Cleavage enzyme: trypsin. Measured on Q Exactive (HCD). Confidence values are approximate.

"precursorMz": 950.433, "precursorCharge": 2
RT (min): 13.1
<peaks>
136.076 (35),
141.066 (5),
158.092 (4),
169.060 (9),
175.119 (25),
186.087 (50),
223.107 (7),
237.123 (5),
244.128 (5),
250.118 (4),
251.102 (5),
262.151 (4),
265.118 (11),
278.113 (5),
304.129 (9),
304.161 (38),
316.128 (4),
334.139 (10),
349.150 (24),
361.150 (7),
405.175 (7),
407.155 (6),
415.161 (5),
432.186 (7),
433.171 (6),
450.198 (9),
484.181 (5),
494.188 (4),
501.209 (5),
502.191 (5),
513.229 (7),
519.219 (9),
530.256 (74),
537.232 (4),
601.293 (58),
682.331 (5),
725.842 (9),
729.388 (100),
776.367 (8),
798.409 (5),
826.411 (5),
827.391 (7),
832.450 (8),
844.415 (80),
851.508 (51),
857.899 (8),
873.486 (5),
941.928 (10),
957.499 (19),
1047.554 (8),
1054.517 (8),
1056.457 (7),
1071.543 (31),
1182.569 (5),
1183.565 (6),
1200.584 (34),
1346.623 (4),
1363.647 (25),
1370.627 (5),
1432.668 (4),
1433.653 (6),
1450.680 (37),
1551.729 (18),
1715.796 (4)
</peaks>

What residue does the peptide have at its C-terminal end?
Arginine, written R.

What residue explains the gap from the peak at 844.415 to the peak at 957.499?
The gap comes to 113.084. The residue that fits is leucine or isoleucine (L/I), residue mass 113.084.

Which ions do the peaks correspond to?
| m/z | ion |
|---|---|
| 136.08 | immonium Y |
| 158.09 | a2 |
| 169.06 | b2-17 |
| 175.12 | y1 |
| 186.09 | b2 |
| 223.11 | int(SY-28) |
| 237.12 | int(YT-28) |
| 244.13 | int(DK) |
| 250.12 | int(NY-28) |
| 251.10 | int(SY) |
| 265.12 | int(YT) |
| 278.11 | int(NY) |
| 304.16 | y2 |
| 349.15 | b3 |
| 407.16 | int(YEN) |
| 432.19 | b4-18 |
| 433.17 | b4-17 |
| 450.20 | b4 |
| 494.19 | int(SYEN) |
| 513.23 | y4-17 |
| 519.22 | b5-18 |
| 530.26 | y4 |
| 537.23 | b5 |
| 601.29 | y5 |
| 682.33 | y11^2 |
| 725.84 | y12^2 |
| 729.39 | y6 |
| 776.37 | y13^2 |
| 826.41 | y7-18 |
| 827.39 | y7-17 |
| 844.42 | y7 |
| 857.90 | y14^2 |
| 941.93 | parent-17^2 |
| 957.50 | y8 |
| 1054.52 | y9-17 |
| 1056.46 | b9 |
| 1071.54 | y9 |
| 1182.57 | y10-18 |
| 1183.57 | y10-17 |
| 1200.58 | y10 |
| 1346.62 | y11-17 |
| 1363.65 | y11 |
| 1370.63 | b12 |
| 1432.67 | y12-18 |
| 1433.65 | y12-17 |
| 1450.68 | y12 |
| 1551.73 | y13 |

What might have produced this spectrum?
ANYTSYENIDKAPEER (90%)

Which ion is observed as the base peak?
The ion y6 gives the peak at m/z 729.388; it corresponds to the last 6 residues (KAPEER), charge 1+.

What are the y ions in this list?
y1, y2, y4, y5, y6, y7, y8, y9, y10, y11, y12, y13 and y14.